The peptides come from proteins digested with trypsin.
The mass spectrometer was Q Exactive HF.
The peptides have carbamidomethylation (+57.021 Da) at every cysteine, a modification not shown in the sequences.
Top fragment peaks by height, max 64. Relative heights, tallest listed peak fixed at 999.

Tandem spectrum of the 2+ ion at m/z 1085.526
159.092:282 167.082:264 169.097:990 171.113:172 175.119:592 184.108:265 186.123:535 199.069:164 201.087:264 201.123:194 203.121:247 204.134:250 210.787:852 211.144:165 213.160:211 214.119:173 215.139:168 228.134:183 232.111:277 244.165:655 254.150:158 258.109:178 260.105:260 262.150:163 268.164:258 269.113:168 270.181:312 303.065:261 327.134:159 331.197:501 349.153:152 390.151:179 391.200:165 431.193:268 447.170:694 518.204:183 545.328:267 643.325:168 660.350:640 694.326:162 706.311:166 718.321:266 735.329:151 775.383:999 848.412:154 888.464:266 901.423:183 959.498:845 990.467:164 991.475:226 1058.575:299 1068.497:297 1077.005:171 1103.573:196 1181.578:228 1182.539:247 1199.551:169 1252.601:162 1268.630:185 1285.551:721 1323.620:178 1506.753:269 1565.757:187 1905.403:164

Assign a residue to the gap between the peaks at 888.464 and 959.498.
The step is 71.034; alanine (A) has residue mass 71.037 and matches it.

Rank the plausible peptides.
QMFGAEGYEVVAIN(deam)DLTSPK, high, 99%

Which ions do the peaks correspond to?
244.165 y2; 331.197 y3; 545.328 y5; 660.350 y6; 775.383 y7; 888.464 y8; 959.498 y9; 1058.575 y10; 1506.753 y14; 260.105 b2; 643.325 y6-NH3; 390.151 b3-NH3; 447.170 b4-NH3; 518.204 b5-NH3; 232.111 a2; 1077.005 precursor-NH3++; 258.109 int. GAE; 270.181 int. VVA

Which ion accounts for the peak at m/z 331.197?
The ion y3 gives the peak at m/z 331.197; it corresponds to the last 3 residues (SPK), charge 1+.